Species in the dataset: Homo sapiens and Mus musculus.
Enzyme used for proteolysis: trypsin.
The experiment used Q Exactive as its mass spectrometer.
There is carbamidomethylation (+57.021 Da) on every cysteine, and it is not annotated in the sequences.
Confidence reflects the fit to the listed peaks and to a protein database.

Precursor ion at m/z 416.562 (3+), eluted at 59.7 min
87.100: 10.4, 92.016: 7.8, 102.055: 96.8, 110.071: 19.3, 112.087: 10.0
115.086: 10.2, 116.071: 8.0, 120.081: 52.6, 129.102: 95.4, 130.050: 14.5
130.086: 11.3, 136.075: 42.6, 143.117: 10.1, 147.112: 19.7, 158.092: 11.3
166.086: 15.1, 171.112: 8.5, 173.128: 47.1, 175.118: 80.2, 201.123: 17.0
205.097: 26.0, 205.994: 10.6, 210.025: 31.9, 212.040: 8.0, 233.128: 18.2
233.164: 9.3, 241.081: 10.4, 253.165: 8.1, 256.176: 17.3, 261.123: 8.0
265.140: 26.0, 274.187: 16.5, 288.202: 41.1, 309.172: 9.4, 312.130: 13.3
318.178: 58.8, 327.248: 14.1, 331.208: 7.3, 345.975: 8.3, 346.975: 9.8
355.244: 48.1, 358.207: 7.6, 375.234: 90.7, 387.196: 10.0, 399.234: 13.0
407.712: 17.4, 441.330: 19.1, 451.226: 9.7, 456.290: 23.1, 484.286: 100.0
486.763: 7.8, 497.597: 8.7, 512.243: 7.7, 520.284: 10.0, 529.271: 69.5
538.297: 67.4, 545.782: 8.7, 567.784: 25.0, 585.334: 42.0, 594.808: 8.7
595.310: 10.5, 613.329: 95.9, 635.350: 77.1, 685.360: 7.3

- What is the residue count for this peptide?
  It contains 10 residues.

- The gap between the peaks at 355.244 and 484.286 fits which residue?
  Gap of 129.042 observed, consistent with residue mass 129.043 for glutamate (E).

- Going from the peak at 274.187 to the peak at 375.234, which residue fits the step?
  Observed difference: 101.047. Matching residue: threonine (T). Residue mass: 101.048.

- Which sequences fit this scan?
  {"RVVEEPYTVR": "confident, 99%"}

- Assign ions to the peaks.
  102.055 → immonium E
112.087 → immonium R-NH3
120.081 → b2-NH3++
136.075 → immonium Y
158.092 → y1-NH3+
173.128 → int TV-CO
175.118 → y1+
201.123 → int TV
233.128 → int PY-CO
256.176 → b2+
261.123 → int PY
274.187 → y2+
309.172 → y5-H2O++
318.178 → y5++
327.248 → a3+
355.244 → b3+
358.207 → y3-NH3+
375.234 → y3+
456.290 → a4+
484.286 → b4+
520.284 → y4-H2O+
538.297 → y4+
585.334 → a5+
613.329 → b5+
635.350 → y5+

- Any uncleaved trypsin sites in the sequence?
  1 in total, after R1.